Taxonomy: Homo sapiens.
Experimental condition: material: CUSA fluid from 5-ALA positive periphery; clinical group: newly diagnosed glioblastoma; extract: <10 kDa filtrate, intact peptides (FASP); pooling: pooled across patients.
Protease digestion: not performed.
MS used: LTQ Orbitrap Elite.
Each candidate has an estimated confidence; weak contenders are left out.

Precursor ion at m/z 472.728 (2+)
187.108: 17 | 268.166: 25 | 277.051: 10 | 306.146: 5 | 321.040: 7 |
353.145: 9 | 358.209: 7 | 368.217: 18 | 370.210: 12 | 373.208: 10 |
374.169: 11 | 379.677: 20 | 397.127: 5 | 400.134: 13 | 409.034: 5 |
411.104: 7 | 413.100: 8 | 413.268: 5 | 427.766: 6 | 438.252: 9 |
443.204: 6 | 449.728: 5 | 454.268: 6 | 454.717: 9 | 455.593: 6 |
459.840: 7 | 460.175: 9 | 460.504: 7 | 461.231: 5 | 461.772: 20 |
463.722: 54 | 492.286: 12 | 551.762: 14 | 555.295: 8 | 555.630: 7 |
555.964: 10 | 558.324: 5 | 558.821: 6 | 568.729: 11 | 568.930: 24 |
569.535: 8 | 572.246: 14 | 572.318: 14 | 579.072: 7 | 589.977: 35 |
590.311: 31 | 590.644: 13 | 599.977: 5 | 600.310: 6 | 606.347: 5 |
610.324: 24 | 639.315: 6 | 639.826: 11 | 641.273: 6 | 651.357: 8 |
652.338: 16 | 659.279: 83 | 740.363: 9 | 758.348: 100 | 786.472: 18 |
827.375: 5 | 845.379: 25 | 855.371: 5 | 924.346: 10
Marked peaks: [(306.15, "y_2"), (443.20, "y_3"), (572.25, "y_4"), (659.28, "y_5"), (758.35, "y_6"), (379.68, "y_6^2+"), (845.38, "y_7"), (187.11, "b_2"), (373.21, "b_4"), (639.32, "b_6"), (740.36, "b_7"), (641.27, "y_5-H2O"), (827.38, "y_7-H2O"), (268.17, "b_3-H2O"), (463.72, "precursor-H2O^2+")]
Leading candidate: VSVSEHTW, probability 99%
Calculated monoisotopic mass: 943.4399 Da | Backbone bonds with an ion: 7 of 7 | Precursor neutral mass: 943.441 Da | Stretches of unproven order: none